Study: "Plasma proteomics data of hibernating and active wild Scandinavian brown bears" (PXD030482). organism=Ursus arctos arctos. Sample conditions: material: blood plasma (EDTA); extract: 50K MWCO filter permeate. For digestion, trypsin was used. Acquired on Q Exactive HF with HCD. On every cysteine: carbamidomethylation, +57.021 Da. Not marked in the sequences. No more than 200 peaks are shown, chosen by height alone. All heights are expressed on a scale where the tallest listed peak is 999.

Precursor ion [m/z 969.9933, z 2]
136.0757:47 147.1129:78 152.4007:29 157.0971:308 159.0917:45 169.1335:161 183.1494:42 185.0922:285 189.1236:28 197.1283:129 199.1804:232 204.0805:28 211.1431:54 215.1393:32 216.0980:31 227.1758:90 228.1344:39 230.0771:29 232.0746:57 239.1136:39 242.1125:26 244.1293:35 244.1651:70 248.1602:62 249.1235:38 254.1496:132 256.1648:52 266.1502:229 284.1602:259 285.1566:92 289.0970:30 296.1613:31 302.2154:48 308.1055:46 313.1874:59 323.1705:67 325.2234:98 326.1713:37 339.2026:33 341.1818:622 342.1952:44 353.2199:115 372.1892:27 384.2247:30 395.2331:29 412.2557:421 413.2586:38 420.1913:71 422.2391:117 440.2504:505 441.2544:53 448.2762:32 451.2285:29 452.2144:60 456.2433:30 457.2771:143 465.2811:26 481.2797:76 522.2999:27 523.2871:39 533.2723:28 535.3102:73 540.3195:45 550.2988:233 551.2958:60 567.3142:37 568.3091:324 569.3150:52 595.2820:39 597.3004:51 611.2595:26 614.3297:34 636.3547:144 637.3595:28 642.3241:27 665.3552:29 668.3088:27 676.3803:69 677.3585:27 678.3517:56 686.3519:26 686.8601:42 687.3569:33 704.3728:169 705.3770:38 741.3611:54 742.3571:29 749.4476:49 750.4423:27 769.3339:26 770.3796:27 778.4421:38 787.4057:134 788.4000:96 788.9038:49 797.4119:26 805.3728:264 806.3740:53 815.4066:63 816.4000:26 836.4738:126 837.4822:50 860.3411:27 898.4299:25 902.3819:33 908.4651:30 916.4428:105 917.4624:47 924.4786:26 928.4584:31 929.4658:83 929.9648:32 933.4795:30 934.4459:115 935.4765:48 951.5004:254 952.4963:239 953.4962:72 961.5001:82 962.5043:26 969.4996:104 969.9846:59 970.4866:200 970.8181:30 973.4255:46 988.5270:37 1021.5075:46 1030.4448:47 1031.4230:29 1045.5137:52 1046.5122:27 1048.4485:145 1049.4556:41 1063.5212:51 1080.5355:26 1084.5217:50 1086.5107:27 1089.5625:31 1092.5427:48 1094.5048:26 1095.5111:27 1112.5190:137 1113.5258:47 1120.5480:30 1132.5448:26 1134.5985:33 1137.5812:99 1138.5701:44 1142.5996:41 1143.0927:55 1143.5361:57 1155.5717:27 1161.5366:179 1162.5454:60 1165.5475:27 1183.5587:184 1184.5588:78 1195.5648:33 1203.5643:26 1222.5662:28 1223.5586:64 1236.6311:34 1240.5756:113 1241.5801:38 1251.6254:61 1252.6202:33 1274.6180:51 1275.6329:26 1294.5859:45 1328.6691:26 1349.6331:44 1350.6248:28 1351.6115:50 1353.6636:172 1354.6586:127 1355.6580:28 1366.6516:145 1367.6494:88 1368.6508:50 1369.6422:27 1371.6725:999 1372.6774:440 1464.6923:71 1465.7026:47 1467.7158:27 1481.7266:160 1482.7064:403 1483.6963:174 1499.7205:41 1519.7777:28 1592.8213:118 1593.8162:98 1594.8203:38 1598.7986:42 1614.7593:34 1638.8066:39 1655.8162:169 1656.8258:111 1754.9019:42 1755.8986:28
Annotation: 189.1236 y2 +GL, 420.1913 y4 +CA, 668.3088 y6 +TF, 805.3728 y7 +H, 1048.4485 y9 +NE, 1161.5366 y10 +L, 1274.6180 y11 +I, 1371.6725 y12 +P, 1499.7205 y13 +Q, 1598.7986 y14 +V, 1655.8162 y15 +G, 1754.9019 y16 +V, 185.0922 b2 +SP, 284.1602 b3 +V, 341.1818 b4 +G, 440.2504 b5 +V, 568.3091 b6 +Q, 665.3552 b7 +P, 778.4421 b8 +I, 686.8601 b13^2, 1519.7777 b14 +F, 1030.4448 y9-18, 1031.4230 y9-17, 1353.6636 y12-18, 1481.7266 y13-18, 1482.7064 y13-17, 741.3611 y13-18^2, 1638.8066 y15-17, 917.4624 y17-18^2, 266.1502 b3-18, 323.1705 b4-18, 422.2391 b5-18, 550.2988 b6-18, 678.3517 b13-17^2, 157.0971 a2, 256.1648 a3, 313.1874 a4, 412.2557 a5, 969.9846 parent^2, 169.1335 PV-28 internal, 183.1494 PI-28 internal, 197.1283 PV internal, 199.1804 IL-28 internal, 204.0805 CA-28 internal, 211.1431 PI internal, 227.1758 IL internal, 228.1344 VQ internal, 232.0746 CA internal, 239.1136 HT internal, 249.1235 TF internal, 254.1496 PVG internal, 285.1566 GVQ internal, 289.0970 CAG internal, 308.1055 FC internal, 339.2026 QPI internal, 353.2199 PVGV internal, 384.2247 VGVQ internal, 481.2797 PVGVQ internal, 567.3142 PILNE internal, 704.3728 PILNEH internal, 413.2586 a5+i, 441.2544 b5+i, 569.3150 b6+i, 687.3569 b13^2+i, 705.3770 PILNEH internal+i, 806.3740 y7+i, 1049.4556 y9+i, 1162.5454 y10+i, 1354.6586 y12-18+i, 1355.6580 y12-18+2i, 1372.6774 y12+i, 1656.8258 y15+i, 1755.8986 y16+i
Match: SPVGVQPILNEHTFCAGL
Chance of being right: 99%
Modifications: only the fixed ones
Precursor mass error: +2.6 ppm
Share of listed intensity explained: 57%
Termini: one end was not made by the enzyme
Order not shown by the fragments: S1-P2, N10-E11, C15-A16, G17-L18